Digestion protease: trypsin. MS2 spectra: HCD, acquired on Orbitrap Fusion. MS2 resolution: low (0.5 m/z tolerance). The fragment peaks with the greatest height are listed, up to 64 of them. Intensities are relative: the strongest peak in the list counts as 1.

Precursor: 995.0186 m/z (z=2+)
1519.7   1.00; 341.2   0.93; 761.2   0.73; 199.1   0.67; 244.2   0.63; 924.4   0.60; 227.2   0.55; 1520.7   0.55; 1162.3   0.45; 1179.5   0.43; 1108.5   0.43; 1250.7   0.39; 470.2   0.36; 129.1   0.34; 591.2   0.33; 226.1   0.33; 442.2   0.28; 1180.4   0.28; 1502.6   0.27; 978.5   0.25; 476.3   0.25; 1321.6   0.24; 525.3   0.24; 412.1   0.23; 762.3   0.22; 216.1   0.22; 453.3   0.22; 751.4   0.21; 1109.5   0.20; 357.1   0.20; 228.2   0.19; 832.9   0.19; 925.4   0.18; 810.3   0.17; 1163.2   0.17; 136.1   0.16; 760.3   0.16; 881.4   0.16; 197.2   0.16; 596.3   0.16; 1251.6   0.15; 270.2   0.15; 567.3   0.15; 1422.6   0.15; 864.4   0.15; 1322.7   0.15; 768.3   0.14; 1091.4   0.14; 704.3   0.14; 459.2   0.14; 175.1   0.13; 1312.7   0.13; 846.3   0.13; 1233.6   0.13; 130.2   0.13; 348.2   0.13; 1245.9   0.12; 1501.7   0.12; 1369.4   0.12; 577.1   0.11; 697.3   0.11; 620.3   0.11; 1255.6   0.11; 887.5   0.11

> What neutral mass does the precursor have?
1988.023 Da. Working: subtract the proton mass 1.00728 from the m/z, then multiply by 2.

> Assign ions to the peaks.
m/z 348.2: y(4)
m/z 476.3: y(5)
m/z 591.2: y(6)
m/z 704.3: y(7)
m/z 761.2: y(8)
m/z 924.4: y(9)
m/z 1108.5: y(11)
m/z 1179.5: y(12)
m/z 1250.7: y(13)
m/z 1321.6: y(14)
m/z 1422.6: y(15)
m/z 1519.7: y(16)
m/z 760.3: y(16)^2
m/z 227.2: b(2)
m/z 341.2: b(3)
m/z 470.2: b(4)
m/z 567.3: b(5)
m/z 810.3: b(8)
m/z 881.4: b(9)
m/z 459.2: y(5)-NH3
m/z 1233.6: y(13)-NH3
m/z 1501.7: y(16)-H2O
m/z 751.4: y(16)-H2O^2
m/z 453.3: b(4)-NH3
m/z 864.4: b(9)-NH3
m/z 199.1: a(2)
m/z 442.2: a(4)
m/z 136.1: immonium Y
m/z 762.3: y(8) isotope
m/z 925.4: y(9) isotope
m/z 1109.5: y(11) isotope
m/z 1180.4: y(12) isotope
m/z 1251.6: y(13) isotope
m/z 1322.7: y(14) isotope
m/z 1520.7: y(16) isotope

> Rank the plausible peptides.
IINEPTAAALAYGLDKGTGN
ID confidence: 99%
Runners-up: none close

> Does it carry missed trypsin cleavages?
Number missed: 1, directly after K16.